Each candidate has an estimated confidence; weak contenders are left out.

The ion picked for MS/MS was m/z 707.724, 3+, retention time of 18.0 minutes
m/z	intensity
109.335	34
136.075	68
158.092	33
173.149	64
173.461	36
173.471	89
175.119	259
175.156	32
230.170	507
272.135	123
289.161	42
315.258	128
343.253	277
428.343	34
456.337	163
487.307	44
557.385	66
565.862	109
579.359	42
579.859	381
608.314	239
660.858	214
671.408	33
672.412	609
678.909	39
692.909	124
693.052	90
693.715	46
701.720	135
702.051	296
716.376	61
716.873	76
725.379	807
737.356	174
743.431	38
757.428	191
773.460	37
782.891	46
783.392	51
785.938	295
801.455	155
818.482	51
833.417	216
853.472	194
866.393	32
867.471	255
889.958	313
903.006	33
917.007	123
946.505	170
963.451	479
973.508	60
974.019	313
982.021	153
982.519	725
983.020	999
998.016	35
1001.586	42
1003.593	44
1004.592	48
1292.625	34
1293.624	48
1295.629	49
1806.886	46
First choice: (tmt)-LITDEK(tmt)PEEGYVNR
Confidence in the match: very high
Runners-up: nothing close
Mods: a TMT 6/10/11-plex tag on the N-terminus and a TMT 6/10/11-plex tag on K6; Intensity explained: 69%; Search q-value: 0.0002; From protein: Kynureninase (BNA5, G0S6V5); Protein positions: 304-317; Organism: Chaetomium thermophilum; Measured neutral mass: 2120.150 Da; Order taken from the database: none
Peak assignments:
imm(Y): 136.075
y1-NH3: 158.092
y1: 175.119
intact tag: 230.170
y2-NH3: 272.135
y2: 289.161
a1: 315.258
b1: 343.253
a2: 428.343
b2: 456.337
int(EK(tmt)): 487.307
b3: 557.385
b6++: 579.859
y5: 608.314
y9++: 660.858
b4: 672.412
b8++: 692.909
p-H2O+++: 701.720
p-NH3+++: 702.051
y10-H2O++: 716.376
y10-H2O++ M+1: 716.873
y10++: 725.379
y6: 737.356
b9++: 757.428
a5: 773.460
y11++: 782.891
y11++ M+1: 783.392
b10++: 785.938
b5: 801.455
y12++: 833.417
y7: 866.393
b11++: 867.471
y13++: 889.958
b12++: 917.007
y8: 963.451
b13++: 974.019

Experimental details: organism=Thermochaetoides thermophila. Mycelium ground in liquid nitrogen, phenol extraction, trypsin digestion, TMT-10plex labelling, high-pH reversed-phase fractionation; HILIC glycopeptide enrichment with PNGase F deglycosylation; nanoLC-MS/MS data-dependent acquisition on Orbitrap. The sample: strain: CGMCC 3.17990; material: mycelium; medium: CCM medium; time: 3 days growth; temperature: 30, 50 and 55 °C mixed in one TMT set; fraction: 9. Proteins were digested with trypsin. Spectra were recorded on Q Exactive Plus using HCD fragmentation.